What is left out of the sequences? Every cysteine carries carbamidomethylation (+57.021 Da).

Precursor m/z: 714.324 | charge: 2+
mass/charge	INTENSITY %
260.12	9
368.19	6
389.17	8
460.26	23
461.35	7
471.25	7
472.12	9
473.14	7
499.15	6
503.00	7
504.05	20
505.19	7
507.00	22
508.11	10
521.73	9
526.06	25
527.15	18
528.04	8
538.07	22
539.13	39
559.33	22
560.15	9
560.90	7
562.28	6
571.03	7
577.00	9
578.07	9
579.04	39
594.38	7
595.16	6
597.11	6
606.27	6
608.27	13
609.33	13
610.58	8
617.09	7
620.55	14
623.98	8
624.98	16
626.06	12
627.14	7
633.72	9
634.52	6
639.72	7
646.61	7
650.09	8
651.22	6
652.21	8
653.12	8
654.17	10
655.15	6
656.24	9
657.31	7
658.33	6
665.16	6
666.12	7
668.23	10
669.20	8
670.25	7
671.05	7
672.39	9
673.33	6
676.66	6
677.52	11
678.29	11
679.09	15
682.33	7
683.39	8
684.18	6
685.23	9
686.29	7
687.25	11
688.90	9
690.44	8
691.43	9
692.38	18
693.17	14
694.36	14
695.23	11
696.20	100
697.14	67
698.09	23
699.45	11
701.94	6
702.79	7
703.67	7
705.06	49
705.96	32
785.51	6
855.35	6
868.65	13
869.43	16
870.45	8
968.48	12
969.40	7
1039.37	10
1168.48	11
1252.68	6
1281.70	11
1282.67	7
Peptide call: none found
Neutral mass: 1426.633 Da

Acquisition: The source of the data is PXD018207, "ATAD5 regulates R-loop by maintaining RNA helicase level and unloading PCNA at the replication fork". This one is from Homo sapiens. The sample: strain: HEK293T; material: nuclear extract; extract: Strep-Tactin pull-down. Digestion enzyme: trypsin. Instrument used: Orbitrap Fusion Lumos. Fragmentation used: CID. MS2 resolution: low (0.5 m/z tolerance).